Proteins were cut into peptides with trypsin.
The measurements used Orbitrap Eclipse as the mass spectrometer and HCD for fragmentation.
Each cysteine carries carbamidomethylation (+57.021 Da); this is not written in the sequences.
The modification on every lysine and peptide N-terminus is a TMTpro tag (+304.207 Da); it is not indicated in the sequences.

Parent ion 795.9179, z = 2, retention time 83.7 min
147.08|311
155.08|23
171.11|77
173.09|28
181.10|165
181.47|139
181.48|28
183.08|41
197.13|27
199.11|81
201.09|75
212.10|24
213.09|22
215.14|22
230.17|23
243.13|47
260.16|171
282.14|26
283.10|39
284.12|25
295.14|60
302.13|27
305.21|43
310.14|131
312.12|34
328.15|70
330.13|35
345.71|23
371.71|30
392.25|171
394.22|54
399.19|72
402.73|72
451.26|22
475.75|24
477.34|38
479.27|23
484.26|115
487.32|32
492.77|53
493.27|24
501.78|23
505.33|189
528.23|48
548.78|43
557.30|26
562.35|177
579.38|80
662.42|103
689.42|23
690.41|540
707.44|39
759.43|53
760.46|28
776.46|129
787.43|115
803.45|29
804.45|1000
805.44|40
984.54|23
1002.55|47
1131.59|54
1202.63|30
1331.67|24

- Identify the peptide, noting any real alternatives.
  SLGQNPTEAELQ
Confidence: confident
Alternatives: none in contention

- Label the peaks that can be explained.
  804.45 = b5 | 690.41 = b4 | 147.08 = y1 | 505.33 = b2 | 562.35 = b3 | 260.16 = y2 | 392.25 = b1 | 181.10 = internal PT-H2O | 310.14 = internal PTE-H2O | 776.46 = a5 | 787.43 = b5-NH3 | 662.42 = a4 | 199.11 = internal PT | 171.11 = internal LG | 201.09 = internal EA | 399.19 = internal PTEA | 328.15 = internal PTE | 1131.59 = b8 | 528.23 = internal PTEAE | 1002.55 = b7 | 243.13 = y2-NH3 | 305.21 = cleaved tag | 183.08 = internal EA-H2O | 477.34 = a2 | 330.13 = internal EAE | 312.12 = internal EAE-H2O | 487.32 = b2-H2O | 1202.63 = b9 | 173.09 = internal EA-CO | 302.13 = internal TEA | 284.12 = internal TEA-H2O | 1331.67 = b10 | 212.10 = internal NP | 984.54 = b7-H2O

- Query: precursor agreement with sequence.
  The expected m/z is 795.9184, making the error -0.6 ppm.

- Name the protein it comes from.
  Calmodulin-1 (CALM1, P0DP23, Homo sapiens), residues 39 to 50; the same sequence is also encoded elsewhere (other genes: 2).

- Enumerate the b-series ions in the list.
  b1, b2, b3, b4, b5, b7, b8, b9 and b10.

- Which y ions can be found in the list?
  y1 and y2.